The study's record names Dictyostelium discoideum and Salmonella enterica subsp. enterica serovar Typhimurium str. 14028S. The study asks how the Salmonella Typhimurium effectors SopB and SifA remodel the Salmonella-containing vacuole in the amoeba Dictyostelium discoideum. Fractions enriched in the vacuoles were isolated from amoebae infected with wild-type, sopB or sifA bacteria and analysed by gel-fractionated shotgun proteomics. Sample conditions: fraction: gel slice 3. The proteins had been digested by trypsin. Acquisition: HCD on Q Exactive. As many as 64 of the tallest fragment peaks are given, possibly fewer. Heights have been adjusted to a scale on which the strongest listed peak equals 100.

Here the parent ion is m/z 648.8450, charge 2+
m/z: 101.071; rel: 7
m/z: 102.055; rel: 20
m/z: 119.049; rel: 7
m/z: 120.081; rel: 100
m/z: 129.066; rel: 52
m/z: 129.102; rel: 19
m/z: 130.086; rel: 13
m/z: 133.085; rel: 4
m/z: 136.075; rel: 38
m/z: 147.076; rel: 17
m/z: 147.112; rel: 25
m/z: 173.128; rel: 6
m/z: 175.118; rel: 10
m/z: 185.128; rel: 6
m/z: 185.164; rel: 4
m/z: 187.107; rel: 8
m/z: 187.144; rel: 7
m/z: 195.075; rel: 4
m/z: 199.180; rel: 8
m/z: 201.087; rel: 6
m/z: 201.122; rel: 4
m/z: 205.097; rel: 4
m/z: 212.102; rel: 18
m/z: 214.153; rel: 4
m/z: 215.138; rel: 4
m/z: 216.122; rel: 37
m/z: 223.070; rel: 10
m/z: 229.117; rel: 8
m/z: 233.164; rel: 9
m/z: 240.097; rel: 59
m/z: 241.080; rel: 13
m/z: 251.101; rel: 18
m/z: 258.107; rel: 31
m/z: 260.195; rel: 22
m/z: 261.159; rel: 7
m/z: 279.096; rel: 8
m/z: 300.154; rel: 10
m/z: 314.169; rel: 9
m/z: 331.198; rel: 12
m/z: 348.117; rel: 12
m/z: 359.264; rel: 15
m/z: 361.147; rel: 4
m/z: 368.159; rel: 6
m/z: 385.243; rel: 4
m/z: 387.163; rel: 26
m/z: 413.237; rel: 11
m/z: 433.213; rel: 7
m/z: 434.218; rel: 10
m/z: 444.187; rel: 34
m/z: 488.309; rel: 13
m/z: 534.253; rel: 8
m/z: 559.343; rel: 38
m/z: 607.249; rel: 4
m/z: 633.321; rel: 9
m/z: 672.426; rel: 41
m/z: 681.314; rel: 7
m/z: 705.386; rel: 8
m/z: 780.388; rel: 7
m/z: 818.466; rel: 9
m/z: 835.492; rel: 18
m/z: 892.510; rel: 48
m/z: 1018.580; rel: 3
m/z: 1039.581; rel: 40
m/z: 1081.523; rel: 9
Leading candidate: EQFGYLAEVLK 0.99
Intensity explained: 67%
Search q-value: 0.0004
Source protein: Protein CARMIL (carmil, Q95VZ3)
Taxon: Dictyostelium discoideum
Order not shown by the fragments: E1-Q2
Peak assignments: 147.11 y1 +K, 260.20 y2 +L, 359.26 y3 +V, 488.31 y4 +E, 559.34 y5 +A, 672.43 y6 +L, 835.49 y7 +Y, 892.51 y8 +G, 1039.58 y9 +F, 258.11 b2 +EQ, 129.10 y1-H2O, 130.09 y1-NH3, 818.47 y7-NH3, 240.10 b2-H2O, 241.08 b2-NH3, 387.16 b3-H2O, 444.19 b4-H2O, 607.25 b5-H2O, 102.06 a1, 185.13 int(LA), 201.09 int(AE), 201.12 int(EV-CO), 205.10 int(FG), 229.12 int(EV), 300.15 int(AEV), 314.17 int(LAE), 368.16 int(FGY), 413.24 int(LAEV), 101.07 immonium Q, 120.08 immonium F, 136.08 immonium Y